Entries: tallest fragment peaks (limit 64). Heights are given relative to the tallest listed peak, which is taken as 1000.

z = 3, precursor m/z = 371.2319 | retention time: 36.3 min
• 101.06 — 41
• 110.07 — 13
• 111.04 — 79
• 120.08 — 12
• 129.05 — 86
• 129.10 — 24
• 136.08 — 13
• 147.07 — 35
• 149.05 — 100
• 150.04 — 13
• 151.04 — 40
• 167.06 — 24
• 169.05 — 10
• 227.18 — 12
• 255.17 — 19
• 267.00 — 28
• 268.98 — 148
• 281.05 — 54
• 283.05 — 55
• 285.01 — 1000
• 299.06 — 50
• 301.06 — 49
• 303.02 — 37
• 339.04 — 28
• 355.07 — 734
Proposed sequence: SPAQIKAVGKL
Est. probability: 0.60
Also possible: something unlisted (confidence 0.40)
Precursor neutral mass: 1110.674 Da
Peak labels: -

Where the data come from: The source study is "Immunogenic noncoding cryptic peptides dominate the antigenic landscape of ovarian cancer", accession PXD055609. This one is from Homo sapiens. Experimental condition: clinical group: metastatic ovarian cancer; extract: HLA class I immunopeptidome. Enzyme: none (no digestion step). The mass spectrometer used was Orbitrap Eclipse, with HCD as the fragmentation method.